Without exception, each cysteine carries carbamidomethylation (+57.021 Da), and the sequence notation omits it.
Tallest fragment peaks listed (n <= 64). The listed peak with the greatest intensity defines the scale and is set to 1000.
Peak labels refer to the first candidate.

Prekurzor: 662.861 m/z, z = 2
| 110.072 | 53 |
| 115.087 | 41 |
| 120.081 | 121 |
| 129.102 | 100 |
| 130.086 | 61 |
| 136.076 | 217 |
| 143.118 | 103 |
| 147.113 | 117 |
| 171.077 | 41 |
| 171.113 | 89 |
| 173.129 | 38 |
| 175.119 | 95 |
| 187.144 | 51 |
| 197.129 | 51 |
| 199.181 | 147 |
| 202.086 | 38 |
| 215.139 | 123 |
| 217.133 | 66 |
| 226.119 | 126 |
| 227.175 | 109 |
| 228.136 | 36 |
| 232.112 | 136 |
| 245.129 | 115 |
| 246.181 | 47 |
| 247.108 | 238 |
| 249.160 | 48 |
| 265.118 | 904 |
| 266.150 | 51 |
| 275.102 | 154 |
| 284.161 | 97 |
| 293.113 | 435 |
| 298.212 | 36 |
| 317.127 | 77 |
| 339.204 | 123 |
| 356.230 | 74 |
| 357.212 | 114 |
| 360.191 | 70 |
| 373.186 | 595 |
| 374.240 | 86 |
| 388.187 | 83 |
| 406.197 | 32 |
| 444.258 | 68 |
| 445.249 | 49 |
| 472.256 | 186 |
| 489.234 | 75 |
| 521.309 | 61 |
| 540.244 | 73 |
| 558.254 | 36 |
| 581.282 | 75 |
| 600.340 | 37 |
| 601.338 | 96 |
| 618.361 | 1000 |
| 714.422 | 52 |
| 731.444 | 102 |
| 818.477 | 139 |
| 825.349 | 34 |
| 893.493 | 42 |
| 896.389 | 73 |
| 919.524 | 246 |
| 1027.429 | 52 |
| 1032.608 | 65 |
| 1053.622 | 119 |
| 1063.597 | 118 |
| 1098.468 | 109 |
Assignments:
- y1 +K, 147.113
- y2 +V, 246.181
- y3 +Q, 374.240
- y4 +F, 521.309
- y5 +P, 618.361
- y6 +I, 731.444
- y7 +S, 818.477
- y8 +T, 919.524
- y9 +I, 1032.608
- b2 +EY, 293.113
- b3 +I, 406.197
- y1-H2O, 129.102
- y1-NH3, 130.086
- y3-H2O, 356.230
- y3-NH3, 357.212
- y5-NH3, 601.338
- y6-NH3, 714.422
- b2-H2O, 275.102
- b3-H2O, 388.187
- b4-H2O, 489.234
- a2, 265.118
- IT-CO internal, 187.144
- IT-H2O internal, 197.129
- IT internal, 215.139
- PF-CO internal, 217.133
- QV internal, 228.136
- PF internal, 245.129
- PFQ internal, 373.186
- PFQV internal, 472.256
- imm. F, 120.081
- imm. Y, 136.076
Peptide: EYITSIPFQVK, 60%; alternatively EYITSLPFQVK, 40%

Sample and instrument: The study's record names Spodoptera frugiperda and Trichoplusia ni. Conditions of this sample: strain: Sf21; material: cells; extract: tryptic peptides, high pH reversed-phase prefractionated; method: MaxQuant Andromeda peak list, HCD FTMS. Enzyme: trypsin. Processing: isotope clusters collapsed and converted to charge 1; other peaks left as measured.